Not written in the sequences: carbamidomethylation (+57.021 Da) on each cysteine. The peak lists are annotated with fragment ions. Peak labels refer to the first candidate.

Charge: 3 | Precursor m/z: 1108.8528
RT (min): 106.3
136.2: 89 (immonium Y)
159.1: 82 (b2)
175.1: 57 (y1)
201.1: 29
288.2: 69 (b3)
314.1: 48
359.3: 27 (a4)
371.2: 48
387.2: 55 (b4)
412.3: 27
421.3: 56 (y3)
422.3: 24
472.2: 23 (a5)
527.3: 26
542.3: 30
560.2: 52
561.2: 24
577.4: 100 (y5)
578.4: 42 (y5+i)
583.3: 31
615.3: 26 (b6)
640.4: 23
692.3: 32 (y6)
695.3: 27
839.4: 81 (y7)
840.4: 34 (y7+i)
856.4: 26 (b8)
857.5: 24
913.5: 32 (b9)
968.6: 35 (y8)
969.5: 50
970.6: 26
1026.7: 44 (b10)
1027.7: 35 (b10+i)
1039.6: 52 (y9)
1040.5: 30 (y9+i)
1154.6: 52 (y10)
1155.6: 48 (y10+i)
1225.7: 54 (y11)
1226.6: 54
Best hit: SAEVLDKLGLPTDMDYMGYADAEFDGVFVR [near certain]
Modifications: none | Precursor error: -0.0 ppm | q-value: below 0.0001 | Protein: Aminomethyltransferase (gcvT, I7GD70) | Residues: 154-183

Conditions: Species: Mycolicibacterium smegmatis. The sample: material: whole cells; medium: Middlebrook 7H9; time: mid-exponential phase (OD600 0.8); genotype: wild type. The protein sample was treated with trypsin for digestion. Data were collected on Orbitrap Fusion. Fragment tolerance: 0.5 m/z.